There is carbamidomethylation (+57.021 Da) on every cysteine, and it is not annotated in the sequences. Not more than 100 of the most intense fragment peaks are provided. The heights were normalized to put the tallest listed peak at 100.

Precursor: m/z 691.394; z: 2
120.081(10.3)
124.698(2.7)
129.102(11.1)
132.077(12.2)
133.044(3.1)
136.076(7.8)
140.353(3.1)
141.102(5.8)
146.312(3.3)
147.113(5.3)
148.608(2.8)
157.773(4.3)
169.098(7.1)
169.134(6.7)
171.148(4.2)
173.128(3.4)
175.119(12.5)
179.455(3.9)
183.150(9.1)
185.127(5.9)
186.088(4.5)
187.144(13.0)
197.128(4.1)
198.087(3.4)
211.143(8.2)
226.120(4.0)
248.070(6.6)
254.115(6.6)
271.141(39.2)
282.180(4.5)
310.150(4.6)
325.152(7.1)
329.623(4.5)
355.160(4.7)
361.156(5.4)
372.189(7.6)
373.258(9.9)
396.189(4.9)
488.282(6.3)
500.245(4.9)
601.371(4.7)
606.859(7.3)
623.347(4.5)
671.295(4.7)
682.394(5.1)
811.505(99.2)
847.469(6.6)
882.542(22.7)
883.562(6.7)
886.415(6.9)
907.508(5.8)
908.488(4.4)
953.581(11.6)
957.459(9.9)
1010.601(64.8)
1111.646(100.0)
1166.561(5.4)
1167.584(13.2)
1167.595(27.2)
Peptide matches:
  NK(fo)TGAAPIIDVVR | 0.80
  (fo)-NKTGAAPIIDVVR | 0.10
Species: Homo sapiens
Marked peaks, assuming the first:
y11: 1111.646
y7: 811.505
y10: 1010.601
b2: 271.141
y8: 882.542
y1: 175.119
y9: 953.581
y3: 373.258
int PI-CO: 183.150
int PI: 211.143
b3: 372.189
int AP: 169.098
b2-NH3: 254.115
y4: 488.282
int AP-CO: 141.102
precursor-H2O²⁺: 682.394
b5: 500.245
y5: 601.371
b3-NH3: 355.160
int API: 282.180

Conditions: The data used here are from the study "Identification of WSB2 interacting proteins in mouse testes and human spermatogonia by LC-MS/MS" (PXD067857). The study covers Homo sapiens and Mus musculus. The sample: material: spermatogonia cell line lysate; treatment: anti-WSB2 pull-down. Enzyme used for proteolysis: trypsin. Measured on Orbitrap Fusion Lumos. Where isotope peaks gave a fragment's charge, it was converted to its singly charged m/z.